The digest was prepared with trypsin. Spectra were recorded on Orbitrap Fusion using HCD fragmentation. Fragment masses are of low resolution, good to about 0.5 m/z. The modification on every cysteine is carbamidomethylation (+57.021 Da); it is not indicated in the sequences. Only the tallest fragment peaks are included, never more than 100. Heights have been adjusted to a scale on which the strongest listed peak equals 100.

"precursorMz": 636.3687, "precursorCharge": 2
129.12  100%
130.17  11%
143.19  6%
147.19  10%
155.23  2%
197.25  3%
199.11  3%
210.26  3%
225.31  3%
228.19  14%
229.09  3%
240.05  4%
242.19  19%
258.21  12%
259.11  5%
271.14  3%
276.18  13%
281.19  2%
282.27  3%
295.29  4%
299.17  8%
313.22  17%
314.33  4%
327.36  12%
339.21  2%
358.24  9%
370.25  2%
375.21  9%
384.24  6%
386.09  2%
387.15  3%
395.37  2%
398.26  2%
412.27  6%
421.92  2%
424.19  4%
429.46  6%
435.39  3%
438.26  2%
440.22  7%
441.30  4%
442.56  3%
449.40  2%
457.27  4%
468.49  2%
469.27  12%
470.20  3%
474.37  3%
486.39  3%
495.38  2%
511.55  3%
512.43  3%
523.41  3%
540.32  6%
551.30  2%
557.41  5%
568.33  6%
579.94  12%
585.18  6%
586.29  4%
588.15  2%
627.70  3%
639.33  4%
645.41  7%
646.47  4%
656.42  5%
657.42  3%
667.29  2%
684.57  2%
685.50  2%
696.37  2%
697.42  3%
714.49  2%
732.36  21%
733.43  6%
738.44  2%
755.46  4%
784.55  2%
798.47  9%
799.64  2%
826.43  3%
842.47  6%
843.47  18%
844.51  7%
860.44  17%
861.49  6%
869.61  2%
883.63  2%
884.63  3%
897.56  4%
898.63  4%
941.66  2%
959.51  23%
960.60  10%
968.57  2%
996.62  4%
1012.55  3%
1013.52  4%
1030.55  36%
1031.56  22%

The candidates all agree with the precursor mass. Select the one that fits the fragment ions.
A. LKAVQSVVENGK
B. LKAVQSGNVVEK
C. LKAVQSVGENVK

LKAVQSGNVVEK, listed as B. Count of matched b and y ions: 13 for A, 21 for B and 13 for C.

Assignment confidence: 99%
Interpreted peaks:
ion	m/z
y1-H2O	129.12
y1	147.19
b2	242.19
y2-H2O	258.21
y2	276.18
b3-H2O	295.29
b3	313.22
y3-NH3	358.24
y3	375.21
b4	412.27
y4-NH3	457.27
y4	474.37
a5	512.43
b5-NH3	523.41
b5	540.32
y11++	579.94
y6	645.41
y6 13C	646.47
b7	684.57
y7	732.36
y7 13C	733.43
b8	798.47
b8 13C	799.64
y8-H2O	842.47
y8-NH3	843.47
y8-NH3 13C	844.51
y8	860.44
y8 13C	861.49
b9	897.56
y9	959.51
y9 13C	960.60
b10	996.62
y10-H2O	1012.55
y10-NH3	1013.52
y10	1030.55
y10 13C	1031.56